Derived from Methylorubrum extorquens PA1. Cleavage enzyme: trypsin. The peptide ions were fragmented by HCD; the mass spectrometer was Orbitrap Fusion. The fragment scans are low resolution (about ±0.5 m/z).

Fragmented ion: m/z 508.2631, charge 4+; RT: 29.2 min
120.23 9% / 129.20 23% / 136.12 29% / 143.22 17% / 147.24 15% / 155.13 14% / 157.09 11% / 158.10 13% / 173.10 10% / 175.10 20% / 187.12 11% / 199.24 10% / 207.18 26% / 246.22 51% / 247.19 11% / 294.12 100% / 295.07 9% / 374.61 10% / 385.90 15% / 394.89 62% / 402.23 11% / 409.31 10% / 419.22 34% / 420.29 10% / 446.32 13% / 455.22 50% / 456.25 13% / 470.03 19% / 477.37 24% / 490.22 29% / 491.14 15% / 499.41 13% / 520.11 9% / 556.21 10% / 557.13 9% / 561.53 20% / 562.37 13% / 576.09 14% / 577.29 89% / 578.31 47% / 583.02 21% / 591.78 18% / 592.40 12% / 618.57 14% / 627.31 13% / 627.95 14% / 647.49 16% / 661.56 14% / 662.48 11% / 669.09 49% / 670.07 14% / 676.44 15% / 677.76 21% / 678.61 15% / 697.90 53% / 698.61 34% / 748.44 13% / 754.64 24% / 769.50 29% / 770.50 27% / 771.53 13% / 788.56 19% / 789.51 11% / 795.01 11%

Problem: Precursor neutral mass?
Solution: 2029.023 Da, from (m/z − 1.00728) × 4.

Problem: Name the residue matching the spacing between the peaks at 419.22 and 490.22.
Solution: The interval measures 71.00 and matches alanine (A), residue mass 71.04.

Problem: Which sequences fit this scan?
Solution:
* GPKGDPGSKGETAATVSAPFR	99%

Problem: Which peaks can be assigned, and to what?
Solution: 155.13 is b2, 157.09 is y1-H2O, 158.10 is y1-NH3, 175.10 is y1, 394.89 is b13 3+, 402.23 is y3-NH3, 419.22 is y3, 420.29 is y3 isotope, 455.22 is b5, 456.25 is b5 isotope, 490.22 is y4, 556.21 is b12 2+, 577.29 is y5, 591.78 is b13 2+, 627.31 is b14 2+, 676.44 is y6, 677.76 is b15 2+, 788.56 is y16 2+

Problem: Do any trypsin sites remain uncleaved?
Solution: After K3 and K9; 2 in total.

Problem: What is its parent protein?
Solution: Collagen-like protein (TK0001_5335, A0A2N9AX65), residues 220 to 240.

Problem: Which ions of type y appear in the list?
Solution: y1, y3, y4, y5, y6 and y16.